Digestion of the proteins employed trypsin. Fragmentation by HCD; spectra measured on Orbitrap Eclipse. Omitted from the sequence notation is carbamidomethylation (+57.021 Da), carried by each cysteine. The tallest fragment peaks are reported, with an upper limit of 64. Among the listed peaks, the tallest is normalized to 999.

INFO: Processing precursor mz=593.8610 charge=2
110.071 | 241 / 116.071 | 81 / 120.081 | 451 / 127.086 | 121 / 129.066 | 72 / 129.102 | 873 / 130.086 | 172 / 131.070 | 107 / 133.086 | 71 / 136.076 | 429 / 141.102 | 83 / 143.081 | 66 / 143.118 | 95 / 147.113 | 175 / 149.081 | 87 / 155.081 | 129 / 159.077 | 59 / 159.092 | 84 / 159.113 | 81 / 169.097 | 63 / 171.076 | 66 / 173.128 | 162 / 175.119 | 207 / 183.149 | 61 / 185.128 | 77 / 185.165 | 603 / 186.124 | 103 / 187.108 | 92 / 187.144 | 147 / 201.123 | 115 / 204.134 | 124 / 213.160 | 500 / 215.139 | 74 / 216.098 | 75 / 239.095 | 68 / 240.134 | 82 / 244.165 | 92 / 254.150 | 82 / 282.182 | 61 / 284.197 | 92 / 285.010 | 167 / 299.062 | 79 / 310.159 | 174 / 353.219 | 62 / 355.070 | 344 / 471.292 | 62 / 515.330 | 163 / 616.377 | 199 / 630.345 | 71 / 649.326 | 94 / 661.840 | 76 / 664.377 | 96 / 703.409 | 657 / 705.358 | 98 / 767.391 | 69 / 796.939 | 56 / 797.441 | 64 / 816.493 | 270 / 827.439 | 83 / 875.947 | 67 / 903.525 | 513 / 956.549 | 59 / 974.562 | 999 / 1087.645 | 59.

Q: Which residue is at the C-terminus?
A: Arginine, R.

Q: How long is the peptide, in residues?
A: It contains 12 residues.

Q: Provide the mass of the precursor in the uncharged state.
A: 1185.707 Da = 2 × (m/z − 1.00728).

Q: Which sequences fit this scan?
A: VLASLSTGVIAR (almost certain)

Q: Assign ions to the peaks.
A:
  175.119 y1
  185.165 a2
  213.160 b2
  284.197 b3
  353.219 b4-18
  515.330 y5
  616.377 y6
  703.409 y7
  816.493 y8
  903.525 y9
  956.549 y10-18
  974.562 y10
  1087.645 y11

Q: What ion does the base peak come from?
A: m/z 974.562 is identified as y10, representing the last 10 residues (ASLSTGVIAR), charge 1+.

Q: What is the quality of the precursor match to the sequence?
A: The calculated m/z comes out at 593.8613, for an error of -0.6 ppm.

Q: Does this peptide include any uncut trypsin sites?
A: No site was missed.